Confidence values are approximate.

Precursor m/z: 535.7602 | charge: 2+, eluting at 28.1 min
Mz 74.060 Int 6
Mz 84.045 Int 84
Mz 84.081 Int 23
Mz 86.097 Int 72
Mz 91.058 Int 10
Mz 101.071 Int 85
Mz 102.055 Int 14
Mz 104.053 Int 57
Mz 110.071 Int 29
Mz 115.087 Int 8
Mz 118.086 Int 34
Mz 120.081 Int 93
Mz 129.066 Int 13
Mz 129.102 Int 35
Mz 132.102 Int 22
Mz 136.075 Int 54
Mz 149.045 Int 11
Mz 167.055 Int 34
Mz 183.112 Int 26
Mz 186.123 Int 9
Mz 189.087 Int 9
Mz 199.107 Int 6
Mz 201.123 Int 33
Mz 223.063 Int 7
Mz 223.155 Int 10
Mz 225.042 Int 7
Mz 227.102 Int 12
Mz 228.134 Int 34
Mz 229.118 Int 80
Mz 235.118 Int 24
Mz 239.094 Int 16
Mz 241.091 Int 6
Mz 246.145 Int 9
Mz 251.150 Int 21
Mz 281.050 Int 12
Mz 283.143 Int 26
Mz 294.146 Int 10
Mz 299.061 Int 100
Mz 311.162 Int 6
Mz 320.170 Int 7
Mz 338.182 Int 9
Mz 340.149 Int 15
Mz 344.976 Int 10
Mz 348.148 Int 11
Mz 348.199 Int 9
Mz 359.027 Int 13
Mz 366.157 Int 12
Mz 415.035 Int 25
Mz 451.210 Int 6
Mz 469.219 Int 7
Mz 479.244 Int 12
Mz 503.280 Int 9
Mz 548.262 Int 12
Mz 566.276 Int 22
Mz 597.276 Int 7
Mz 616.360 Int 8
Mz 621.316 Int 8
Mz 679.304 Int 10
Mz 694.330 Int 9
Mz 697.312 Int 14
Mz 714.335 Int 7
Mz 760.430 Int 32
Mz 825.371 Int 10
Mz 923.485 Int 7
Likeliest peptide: MPHLSMQQV (very strong)
Modified residues: none
Bond coverage: 6 of 8
From protein: Nucleolar pre-ribosomal-associated protein 1 (URB1, O60287)
Position in protein: 916-924
Explained peaks: imm Q-NH3 at 84.05 | imm L/I at 86.10 | imm Q at 101.07 | imm M at 104.05 | imm H at 110.07 | y1 at 118.09 | y2-H2O at 228.13 | y2-NH3 at 229.12 | y2 at 246.15 | int(HLS-H2O) at 320.17 | int(HLS) at 338.18 | b3-H2O at 348.15 | b3 at 366.16 | int(HLSM) at 469.22 | b4 at 479.24 | b5-H2O at 548.26 | b5 at 566.28 | b6-H2O at 679.30 | int(PHLSMQ) at 694.33 | b6 at 697.31 | b7 at 825.37

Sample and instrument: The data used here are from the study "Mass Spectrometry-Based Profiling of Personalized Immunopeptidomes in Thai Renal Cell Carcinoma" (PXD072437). organism=Homo sapiens. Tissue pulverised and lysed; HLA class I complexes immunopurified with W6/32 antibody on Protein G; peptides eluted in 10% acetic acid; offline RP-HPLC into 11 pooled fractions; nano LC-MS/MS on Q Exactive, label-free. The sample: material: kidney tumour tissue; clinical group: renal cell carcinoma; extract: HLA class I immunopeptides (W6/32 immunoprecipitation); fraction: 3. Peptides analyzed as is, no protease digest. Which instrument? Q Exactive HF.